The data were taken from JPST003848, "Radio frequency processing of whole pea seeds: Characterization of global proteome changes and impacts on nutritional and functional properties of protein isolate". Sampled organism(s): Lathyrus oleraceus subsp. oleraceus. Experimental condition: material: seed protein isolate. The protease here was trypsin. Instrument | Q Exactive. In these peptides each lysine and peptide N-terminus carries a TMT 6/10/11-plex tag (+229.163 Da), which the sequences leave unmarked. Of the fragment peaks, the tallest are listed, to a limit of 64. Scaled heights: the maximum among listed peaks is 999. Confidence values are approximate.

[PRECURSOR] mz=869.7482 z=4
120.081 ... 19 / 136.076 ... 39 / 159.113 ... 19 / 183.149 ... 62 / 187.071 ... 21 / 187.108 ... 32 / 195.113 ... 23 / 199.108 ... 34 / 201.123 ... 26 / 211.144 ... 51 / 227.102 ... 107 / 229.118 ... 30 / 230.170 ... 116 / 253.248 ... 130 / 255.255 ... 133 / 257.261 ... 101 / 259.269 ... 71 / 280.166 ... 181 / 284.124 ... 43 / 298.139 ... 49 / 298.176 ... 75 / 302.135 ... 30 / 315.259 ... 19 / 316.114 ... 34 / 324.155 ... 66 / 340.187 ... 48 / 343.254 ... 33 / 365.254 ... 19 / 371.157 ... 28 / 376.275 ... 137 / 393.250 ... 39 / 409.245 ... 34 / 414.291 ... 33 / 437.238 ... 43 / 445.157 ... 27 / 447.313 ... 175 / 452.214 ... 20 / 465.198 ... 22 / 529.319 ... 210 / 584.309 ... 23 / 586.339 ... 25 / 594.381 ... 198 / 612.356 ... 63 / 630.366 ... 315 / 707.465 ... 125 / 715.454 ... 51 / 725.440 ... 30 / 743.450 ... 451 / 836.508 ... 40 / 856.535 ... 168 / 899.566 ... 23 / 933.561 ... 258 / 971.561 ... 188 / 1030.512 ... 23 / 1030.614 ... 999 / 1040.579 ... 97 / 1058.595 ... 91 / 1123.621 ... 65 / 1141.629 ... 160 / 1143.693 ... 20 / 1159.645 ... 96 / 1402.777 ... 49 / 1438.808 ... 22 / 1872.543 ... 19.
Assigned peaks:
y1 +K 376.275
y2 +A 447.313
y3 +F 594.381
y4 +L 707.465
y5 +E 836.508
y6 +P 933.561
y7 +P 1030.614
y8 +L 1143.693
b1 +I 343.254
b2 +A 414.291
b3 +D 529.319
b4 +T 630.366
b5 +I 743.450
b6 +L 856.535
b7 +D 971.561
b8 +S 1058.595
b9 +T 1159.645
b4-H2O 612.356
b5-H2O 725.440
b8-H2O 1040.579
b9-H2O 1141.629
b12-H2O 1438.808
a1 315.259
a5 715.454
internal-SV-CO 159.113
internal-PL-CO 183.149
internal-AD 187.071
internal-SV 187.108
internal-PP 195.113
internal-TP 199.108
internal-LS 201.123
internal-PL 211.144
internal-PE 227.102
internal-LD 229.118
internal-PLS-H2O 280.166
internal-SVD-H2O 284.124
internal-PLS 298.176
internal-SVD 302.135
internal-PPE 324.155
internal-PEL 340.187
internal-LPPE 437.238
internal-YSVD 465.198
internal-PPELF 584.309
imm. F 120.081
imm. Y 136.076
cleaved tag 230.170
Top candidate: IADTILDSTPLSIYSVDSVLLPPELFAK (prob. 0.99)
Mods: only the fixed ones
Calculated monoisotopic mass: 3474.9519 Da
Share of listed intensity explained: 85%
Bonds covered: 17 of 27
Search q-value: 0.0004
Protein match: Fasciclin-like arabinogalactan protein 10 (KIW84_033783, A0A9D4XWT6)
Species: Pisum sativum